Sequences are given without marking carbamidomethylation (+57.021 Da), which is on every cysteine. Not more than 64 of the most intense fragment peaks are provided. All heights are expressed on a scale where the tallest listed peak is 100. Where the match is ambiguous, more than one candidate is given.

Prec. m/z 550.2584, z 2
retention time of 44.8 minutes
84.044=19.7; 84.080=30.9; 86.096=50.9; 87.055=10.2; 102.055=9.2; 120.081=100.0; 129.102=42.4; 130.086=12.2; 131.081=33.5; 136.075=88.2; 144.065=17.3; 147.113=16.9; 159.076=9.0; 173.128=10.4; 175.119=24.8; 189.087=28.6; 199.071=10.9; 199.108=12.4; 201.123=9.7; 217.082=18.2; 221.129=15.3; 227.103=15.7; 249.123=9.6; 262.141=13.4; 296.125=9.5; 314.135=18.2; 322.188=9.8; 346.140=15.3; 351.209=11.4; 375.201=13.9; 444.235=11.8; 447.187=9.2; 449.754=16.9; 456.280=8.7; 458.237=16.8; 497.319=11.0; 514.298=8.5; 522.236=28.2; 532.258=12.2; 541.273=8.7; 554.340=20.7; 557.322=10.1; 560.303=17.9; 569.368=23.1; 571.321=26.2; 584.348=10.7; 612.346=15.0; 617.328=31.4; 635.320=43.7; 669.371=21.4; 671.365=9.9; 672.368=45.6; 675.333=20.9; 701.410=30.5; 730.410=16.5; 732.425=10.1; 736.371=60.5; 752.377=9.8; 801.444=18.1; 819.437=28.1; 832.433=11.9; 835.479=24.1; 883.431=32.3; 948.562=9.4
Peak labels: 175.12 y1, 375.20 y3, 522.24 y4, 635.32 y5, 736.37 y6, 883.43 y7, 217.08 b2, 458.24 y4-CH4SO, 571.32 y5-CH4SO, 672.37 y6-CH4SO, 819.44 y7-CH4SO, 199.07 b2-H2O, 346.14 b3-H2O, 447.19 b4-H2O, 189.09 a2, 84.04 imm E-H2O, 86.10 imm L/I, 102.06 imm E, 120.08 imm F
Proposed peptides:
- DTFTLM[+15.9949]AER [very strong, 99%]
PTMs: oxidation on M6
Elemental formula: C46H74N12O17S
Calculated monoisotopic mass: 1098.5016 Da
Precursor mass error: +0.6 ppm
Share of listed intensity explained: 43%
Bonds covered: 6 of 8
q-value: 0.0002
Protein match: Pentatricopeptide repeat-containing protein (KIW84_066295, A0A9D5A8F1)
Residues: 304-312
Organism: Pisum sativum
Measured neutral mass: 1098.502 Da
Order not fixed by the main ion series: D1-T2, A7-E8
Looks chimeric with: TPLRPGGGVIFGPKPR [z=3] - 199.11 b2, 497.32 y4, 554.34 y5, 701.41 y6, 835.48 b9, 948.56 b10

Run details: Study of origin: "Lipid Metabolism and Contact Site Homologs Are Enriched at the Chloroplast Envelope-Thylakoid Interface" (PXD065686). Derived from Lathyrus oleraceus. Sample details: material: chloroplast membrane fraction; extract: sucrose gradient membrane fraction, in-gel tryptic digest. For digestion, trypsin was used. MS/MS acquired on Orbitrap Eclipse.